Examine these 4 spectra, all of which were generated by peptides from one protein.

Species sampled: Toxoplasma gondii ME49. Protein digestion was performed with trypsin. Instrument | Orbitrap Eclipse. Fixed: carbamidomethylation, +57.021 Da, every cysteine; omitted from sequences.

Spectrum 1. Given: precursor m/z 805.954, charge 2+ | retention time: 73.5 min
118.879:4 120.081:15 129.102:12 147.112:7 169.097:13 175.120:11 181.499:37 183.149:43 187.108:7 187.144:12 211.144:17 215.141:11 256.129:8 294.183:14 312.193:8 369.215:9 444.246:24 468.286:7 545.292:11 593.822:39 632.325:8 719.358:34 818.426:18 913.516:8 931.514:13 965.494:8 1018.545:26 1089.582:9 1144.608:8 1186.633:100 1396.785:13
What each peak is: y1 +K 147.11; y4 +PEA 444.25; y5 +T 545.29; y6 +S 632.33; y7 +S 719.36; y8 +V 818.43; y9 +L 931.51; y10 +S 1018.55; y11 +A 1089.58; y12 +P 1186.63; y12(2+) 593.82; y14 +PL 1396.79; b2 +LT 215.14; b3 +P 312.19; y1-H2O 129.10; b3-H2O 294.18; a2 187.14; internal PA 169.10; internal PL-CO 183.15; internal VS 187.11; internal PL 211.14; internal PAS 256.13; internal LPAS 369.22; internal PASLV 468.29
First choice: LTPLPASLVSSTPEAK (confidence 99%)

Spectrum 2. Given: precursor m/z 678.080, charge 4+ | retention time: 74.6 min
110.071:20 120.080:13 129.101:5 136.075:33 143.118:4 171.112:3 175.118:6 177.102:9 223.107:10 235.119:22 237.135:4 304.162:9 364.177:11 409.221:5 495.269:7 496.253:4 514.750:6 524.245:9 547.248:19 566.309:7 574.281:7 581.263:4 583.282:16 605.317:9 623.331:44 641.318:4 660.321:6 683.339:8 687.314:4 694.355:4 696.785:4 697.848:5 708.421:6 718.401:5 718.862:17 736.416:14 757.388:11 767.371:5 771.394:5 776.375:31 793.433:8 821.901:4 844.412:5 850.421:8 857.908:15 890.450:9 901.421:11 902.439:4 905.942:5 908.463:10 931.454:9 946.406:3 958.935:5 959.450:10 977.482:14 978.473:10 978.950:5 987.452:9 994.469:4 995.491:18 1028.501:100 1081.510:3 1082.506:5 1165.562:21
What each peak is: y1 +R 175.12; y2 +E 304.16; y5 +GGE 547.25; y7 +PL 757.39; y8 +S 844.41; y9 +S 931.45; y10 +P 1028.50; y10(2+) 514.75; y11 +H 1165.56; y11(2+) 583.28; y13(2+) +TV 683.34; y14(2+) +A 718.86; y15(2+) +D 776.38; y16(2+) +Y 857.91; y17(2+) +S 901.42; y18(2+) +D 958.94; y19(2+) +G 987.45; b2 +HP 235.12; b4 +FL 495.27; b5 +A 566.31; b6 +G 623.33; b7 +L 736.42; b8 +G 793.43; b9 +D 908.46; b10 +S 995.49; y11-H2O(2+) 574.28; y15-H2O(2+) 767.37; b3-H2O 364.18; b6-H2O 605.32; b7-H2O 718.40; b9-H2O 890.45; b10-H2O 977.48; a7 708.42; internal GL-CO 143.12; internal GL 171.11; internal VH 237.14; internal ATVH 409.22; imm(H) 110.07; imm(F) 120.08; imm(Y) 136.08
First choice: HPFLAGLGDSYDATVHPSSPLGGEER (confidence 99%)

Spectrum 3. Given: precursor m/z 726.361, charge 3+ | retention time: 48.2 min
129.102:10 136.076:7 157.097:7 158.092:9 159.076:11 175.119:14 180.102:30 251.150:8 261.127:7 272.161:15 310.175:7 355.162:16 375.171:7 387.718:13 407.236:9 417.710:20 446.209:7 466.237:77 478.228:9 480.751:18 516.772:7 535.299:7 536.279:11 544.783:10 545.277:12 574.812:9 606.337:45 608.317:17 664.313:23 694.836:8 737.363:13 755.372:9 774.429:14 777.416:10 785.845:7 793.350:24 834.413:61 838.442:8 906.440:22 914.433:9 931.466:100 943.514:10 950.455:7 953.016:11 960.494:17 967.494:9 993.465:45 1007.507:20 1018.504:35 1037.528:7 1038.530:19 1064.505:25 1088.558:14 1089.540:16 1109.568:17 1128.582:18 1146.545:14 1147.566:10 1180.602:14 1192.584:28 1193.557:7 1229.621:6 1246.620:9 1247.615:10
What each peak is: y1 +R 175.12; y5 608.32; y6 +E 737.36; y7 +P 834.41; y7(2+) 417.71; y8 +P 931.47; y8(2+) 466.24; y9 +S 1018.50; y10 +A 1089.54; y10(2+) 545.28; y11 +G 1146.55; b2 +LH 251.15; b4 +GV 407.24; b5 +Q 535.30; b6 +A 606.34; b8 +PA 774.43; b8(2+) 387.72; b10 +AD 960.49; b10(2+) 480.75; b12 +AG 1088.56; b12(2+) 544.78; b14 +AS 1246.62; y1-NH3 158.09; y8-NH3 914.43; b21-NH3(2+) 993.47; internal GV-CO 129.10; internal GV 157.10; internal AS 159.08; internal PAAD 355.16; b14 iso1 1247.62
First choice: LHGVQAPAADAGASPPETGQFR (confidence 99%)
Likely co-fragmented peptide: LM(ox)NATEIQEM(ox)LK/2 at m/z 726.86, with b2 261.13; b3 375.17; b4 446.21; y4 536.28; y6 777.42; y8 1007.51; y10 1192.58

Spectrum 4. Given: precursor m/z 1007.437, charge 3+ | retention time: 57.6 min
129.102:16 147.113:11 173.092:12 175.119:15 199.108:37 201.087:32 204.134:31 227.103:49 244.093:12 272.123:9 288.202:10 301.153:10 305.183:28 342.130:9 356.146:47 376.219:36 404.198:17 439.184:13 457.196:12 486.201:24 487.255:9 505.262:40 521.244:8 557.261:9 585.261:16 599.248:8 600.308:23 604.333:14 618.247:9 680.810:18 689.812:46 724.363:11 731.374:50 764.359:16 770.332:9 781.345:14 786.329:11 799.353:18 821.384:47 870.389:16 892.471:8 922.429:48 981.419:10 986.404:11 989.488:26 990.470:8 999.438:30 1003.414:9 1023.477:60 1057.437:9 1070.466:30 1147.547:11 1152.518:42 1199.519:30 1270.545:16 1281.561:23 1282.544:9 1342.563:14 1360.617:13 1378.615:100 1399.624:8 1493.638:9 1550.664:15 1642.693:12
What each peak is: y1 +K 147.11; y2 +G 204.13; y3 +T 305.18; y4 +A 376.22; y5 +E 505.26; y6 +V 604.33; y7 +C 764.36; y8 +G 821.38; y9 +T 922.43; y10 +T 1023.48; y11 +E 1152.52; y12 +E 1281.56; y13 +P 1378.62; y13(2+) 689.81; y14 +D 1493.64; y15 +G 1550.66; b4 301.15; b10 799.35; b11 +A 870.39; b12 +E 999.44; b13 +A 1070.47; b14 +E 1199.52; b15 +A 1270.55; b19 1642.69; y1-H2O 129.10; y5-H2O 487.26; y13-H2O 1360.62; y13-H2O(2+) 680.81; b10-H2O 781.35; b12-H2O 981.42; internal AT 173.09; internal PT 199.11; internal EA 201.09; internal PE 227.10; internal AGD 244.09; internal AEA 272.12; internal DPE 342.13; internal PEE 356.15; internal PEET 457.20
First choice: GGVSGGPTGEAEAEAEAGDPEETTGCVEATGK (confidence 99%)

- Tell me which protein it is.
  Protein kinase domain-containing protein (TGME49_245580, S8ERI8).